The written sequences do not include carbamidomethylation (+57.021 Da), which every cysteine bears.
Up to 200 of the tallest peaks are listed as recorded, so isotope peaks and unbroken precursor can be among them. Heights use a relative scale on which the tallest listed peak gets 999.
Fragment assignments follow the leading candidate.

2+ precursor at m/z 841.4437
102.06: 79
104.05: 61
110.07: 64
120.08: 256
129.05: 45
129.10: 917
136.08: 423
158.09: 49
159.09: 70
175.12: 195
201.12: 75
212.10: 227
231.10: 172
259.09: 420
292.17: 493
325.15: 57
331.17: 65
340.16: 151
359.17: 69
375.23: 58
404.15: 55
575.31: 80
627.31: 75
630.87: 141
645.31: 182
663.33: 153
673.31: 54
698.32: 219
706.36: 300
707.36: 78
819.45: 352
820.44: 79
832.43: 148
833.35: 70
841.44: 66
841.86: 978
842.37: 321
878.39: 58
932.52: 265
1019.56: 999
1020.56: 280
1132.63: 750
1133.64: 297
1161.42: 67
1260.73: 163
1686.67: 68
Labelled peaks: y1 175.12 | y3 375.23 | y5 575.31 | y6 706.36 | y7 819.45 | y8 932.52 | y9 1019.56 | y10 1132.63 | y11 1260.73 | y11^2+ 630.87 | b2 259.09 | b5 663.33 | y1-17 158.09 | b5-18 645.31 | a1 102.06 | a2 231.10 | prec-18^2+ 832.43 | prec^2+ 841.44 | int(LS) 201.12 | int(YK) 292.17 | imm(M) 104.05 | imm(Y) 136.08 | y6 13C 707.36 | y9 13C 1020.56 | y10 13C 1133.64
Interpretation: EEYKLSLLMAESLR, high
Molecular formula: C74H124N18O24S
Calculated monoisotopic mass: 1680.8757 Da
Backbone bonds with an ion: 10 of 13
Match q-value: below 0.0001
From protein: Extracellular serine/threonine protein kinase FAM20C (FAM20C, Q8IXL6)

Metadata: The sample analysed here came from Homo sapiens. Experimental condition: strain: HepG2; material: cells; genotype: FLAG-tagged Fam20C overexpression; extract: anti-FLAG immunoprecipitation, in-gel digest. The peptides result from digestion with trypsin. MS2 spectra: HCD, acquired on Q Exactive.